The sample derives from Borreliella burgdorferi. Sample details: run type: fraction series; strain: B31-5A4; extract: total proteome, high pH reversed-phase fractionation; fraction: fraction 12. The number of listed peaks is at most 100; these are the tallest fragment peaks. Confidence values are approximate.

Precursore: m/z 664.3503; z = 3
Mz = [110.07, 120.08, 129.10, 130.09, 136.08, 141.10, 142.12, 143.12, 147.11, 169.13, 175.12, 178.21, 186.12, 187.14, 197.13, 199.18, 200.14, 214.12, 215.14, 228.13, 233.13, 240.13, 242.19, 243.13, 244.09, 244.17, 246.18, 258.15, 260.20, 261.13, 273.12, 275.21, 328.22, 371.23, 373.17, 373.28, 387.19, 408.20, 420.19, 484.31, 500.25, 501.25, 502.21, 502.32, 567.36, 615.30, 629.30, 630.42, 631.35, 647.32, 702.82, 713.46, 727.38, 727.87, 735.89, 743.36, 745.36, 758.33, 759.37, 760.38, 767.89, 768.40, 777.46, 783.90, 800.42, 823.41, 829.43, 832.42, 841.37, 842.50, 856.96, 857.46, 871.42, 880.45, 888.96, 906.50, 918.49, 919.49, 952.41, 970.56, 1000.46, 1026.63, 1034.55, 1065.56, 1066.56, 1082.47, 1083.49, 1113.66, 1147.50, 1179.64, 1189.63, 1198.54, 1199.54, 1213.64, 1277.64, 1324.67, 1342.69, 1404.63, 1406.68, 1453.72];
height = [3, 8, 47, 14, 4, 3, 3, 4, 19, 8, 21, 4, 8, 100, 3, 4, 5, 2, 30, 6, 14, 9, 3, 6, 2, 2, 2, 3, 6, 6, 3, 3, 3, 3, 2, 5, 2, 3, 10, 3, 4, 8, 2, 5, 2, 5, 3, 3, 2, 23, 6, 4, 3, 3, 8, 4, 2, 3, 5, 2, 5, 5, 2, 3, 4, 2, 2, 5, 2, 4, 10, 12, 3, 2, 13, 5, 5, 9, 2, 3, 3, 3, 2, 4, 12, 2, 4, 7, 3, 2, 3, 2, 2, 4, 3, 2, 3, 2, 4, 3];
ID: TILEKEDQQEM[Oxidation]KELIK
Estimated probability: 99%
Molecular formula: C85H147N21O31S
Error: -0.1 ppm
Share of listed intensity explained: 54%
Backbone bonds with an ion: 14 of 15
Order taken from the database: T1-I2
Peak identities:
ion	m/z
y3(2+)	187.14
y1-18	129.10
b2	215.14
y1	147.11
y1-17	130.09
y14(2+)	888.96
y14-64(2+) iso1	857.46
y14-64(2+)	856.96
y12-64(2+)	735.89
y2	260.20
y3	373.28
y12(2+) iso1	768.40
y13(2+)	832.42
y7	906.50
y12(2+)	767.89
y4	502.32
y7-64	842.50
y6-64	713.46
y10-64	1213.64
y11	1406.68
y13-64(2+)	800.42
y10	1277.64
b2-18	197.13
y2-18	242.19
b3	328.22
y5	630.42
LEK internal	371.23
y11-64	1342.69
y8-64	970.56
y4-18	484.31
KED internal	373.17
y6	777.46
b12(2+)	745.36
y14-17(2+)	880.45
b7	829.43
y8	1034.55
EKED internal	502.21
y13-18(2+)	823.41
EKE internal	387.19